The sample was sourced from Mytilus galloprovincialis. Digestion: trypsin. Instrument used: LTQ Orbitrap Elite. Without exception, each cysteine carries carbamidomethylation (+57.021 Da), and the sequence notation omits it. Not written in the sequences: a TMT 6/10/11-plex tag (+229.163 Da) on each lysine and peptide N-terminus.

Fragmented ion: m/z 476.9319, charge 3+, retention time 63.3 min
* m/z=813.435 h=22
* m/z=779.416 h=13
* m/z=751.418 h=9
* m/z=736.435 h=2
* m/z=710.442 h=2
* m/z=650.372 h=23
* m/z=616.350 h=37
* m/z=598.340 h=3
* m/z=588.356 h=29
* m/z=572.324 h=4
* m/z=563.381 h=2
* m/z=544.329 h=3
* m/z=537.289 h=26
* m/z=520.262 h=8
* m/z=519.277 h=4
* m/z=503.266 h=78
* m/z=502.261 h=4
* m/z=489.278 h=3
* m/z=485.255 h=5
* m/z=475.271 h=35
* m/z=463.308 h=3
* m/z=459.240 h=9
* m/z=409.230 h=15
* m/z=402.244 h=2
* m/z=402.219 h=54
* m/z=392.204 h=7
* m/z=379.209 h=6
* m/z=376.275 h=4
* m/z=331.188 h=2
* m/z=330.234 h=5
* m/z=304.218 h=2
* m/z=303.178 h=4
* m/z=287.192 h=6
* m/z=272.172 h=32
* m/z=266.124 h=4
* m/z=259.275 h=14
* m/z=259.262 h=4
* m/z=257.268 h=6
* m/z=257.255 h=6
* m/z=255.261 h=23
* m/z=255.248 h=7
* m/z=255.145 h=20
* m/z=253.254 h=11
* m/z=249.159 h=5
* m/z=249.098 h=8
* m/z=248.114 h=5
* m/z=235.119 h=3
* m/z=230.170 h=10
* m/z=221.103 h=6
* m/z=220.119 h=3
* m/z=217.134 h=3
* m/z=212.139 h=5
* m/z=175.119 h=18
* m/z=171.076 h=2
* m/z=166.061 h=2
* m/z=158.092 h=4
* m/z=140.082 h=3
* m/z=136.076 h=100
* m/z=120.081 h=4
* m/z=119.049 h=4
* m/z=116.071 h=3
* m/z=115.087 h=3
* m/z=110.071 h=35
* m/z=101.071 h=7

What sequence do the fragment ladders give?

Converting the precursor at m/z 476.9319 (3+) to neutral mass gives 1427.774 Da.

Series: y; read from: C-terminus; start: water plus a proton (19.018):
y1 175.119: +156.101 = R
y2 272.172: +97.053 = P
y3 409.230: +137.058 = H
y4 537.289: +128.059 = Q
y5 650.372: +113.083 = L/I
y6 813.435: +163.063 = Y
Subtract the last y ion from the whole peptide (MH+): 615.35 = a gap, left open

The b ions, taken from the N-terminus, build up from a proton (1.007):
b1 287.192: +286.185 = G with the terminal +229.16
b2 402.219: +115.027 = D
b3 503.266: +101.047 = T
b4 616.350: +113.084 = L/I
b5 779.416: +163.066 = Y

The matched peptide is GDTIYLQHPR, calculated mass 1427.772 Da. The mass differences alone cannot distinguish L from I.

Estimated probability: 99%
Matched peaks: 101.071 (imm Q), 110.071 (imm H), 136.076 (imm Y), 158.092 (y1-NH3), 175.119 (y1), 230.170 (cleaved tag), 235.119 (int(HP)), 255.145 (y2-NH3), 266.124 (int(QH)), 272.172 (y2), 287.192 (b1), 379.209 (int(LQH)), 392.204 (y3-NH3), 402.219 (b2), 409.230 (y3), 475.271 (a3), 485.255 (b3-H2O), 503.266 (b3), 519.277 (y4-H2O), 520.262 (y4-NH3), 537.289 (y4), 588.356 (a4), 598.340 (b4-H2O), 616.350 (b4), 650.372 (y5), 751.418 (a5), 779.416 (b5), 813.435 (y6)